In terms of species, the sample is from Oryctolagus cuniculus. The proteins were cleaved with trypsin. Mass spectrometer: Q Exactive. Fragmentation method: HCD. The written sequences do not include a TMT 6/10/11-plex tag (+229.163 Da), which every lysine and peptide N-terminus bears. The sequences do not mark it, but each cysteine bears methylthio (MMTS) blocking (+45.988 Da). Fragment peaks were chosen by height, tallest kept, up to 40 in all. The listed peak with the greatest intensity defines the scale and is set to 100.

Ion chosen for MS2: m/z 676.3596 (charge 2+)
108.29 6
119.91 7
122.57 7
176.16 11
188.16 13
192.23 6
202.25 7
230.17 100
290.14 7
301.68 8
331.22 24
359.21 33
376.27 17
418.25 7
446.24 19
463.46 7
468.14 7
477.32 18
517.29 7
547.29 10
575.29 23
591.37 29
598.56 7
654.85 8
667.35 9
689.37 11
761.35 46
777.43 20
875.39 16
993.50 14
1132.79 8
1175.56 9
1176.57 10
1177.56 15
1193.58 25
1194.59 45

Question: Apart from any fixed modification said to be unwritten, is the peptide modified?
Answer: None.

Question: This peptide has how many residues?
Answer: The peptide has 8 residues.

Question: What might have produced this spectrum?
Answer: ESEADNTK
Assignment confidence: 99%

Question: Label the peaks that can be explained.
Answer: whole tag = 230.17 | a1 = 331.22 | b1 = 359.21 | y1 = 376.27 | a2 = 418.25 | b2 = 446.24 | y2 = 477.32 | a3 = 547.29 | b3 = 575.29 | y3 = 591.37 | precursor-H2O++ = 667.35 | y4-NH3 = 689.37 | b5 = 761.35 | y5 = 777.43 | b6 = 875.39 | y7 = 993.50

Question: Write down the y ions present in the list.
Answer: y1, y2, y3, y5 and y7.

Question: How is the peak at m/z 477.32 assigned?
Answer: m/z 477.32, ion y2, the last 2 residues (TK), charge 1+.

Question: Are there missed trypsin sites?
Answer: Zero missed sites.